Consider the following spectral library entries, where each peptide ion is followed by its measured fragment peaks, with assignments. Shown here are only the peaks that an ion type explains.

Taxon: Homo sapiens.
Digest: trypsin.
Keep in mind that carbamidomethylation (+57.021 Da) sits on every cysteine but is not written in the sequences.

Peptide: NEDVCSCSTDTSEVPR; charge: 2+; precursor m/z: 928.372
272.175 = 43 <y2>
359.120 = 45 <b3>
371.234 = 25 <y3>
413.200 = 12 <int SEVP>
430.194 = 24 <a4>
458.188 = 73 <b4>
500.284 = 18 <y4>
587.314 = 50 <y5>
618.216 = 22 <b5>
688.355 = 15 <y6>
691.264 = 11 <y12-NH3++>
749.322 = 13 <y13++>
871.346 = 14 <y15++>
952.318 = 15 <b8>
991.466 = 20 <y9>
1151.498 = 60 <y10>
1238.537 = 52 <y11>
1252.399 = 12 <b11-NH3>
1398.563 = 100 <y12>
Conf.: 99%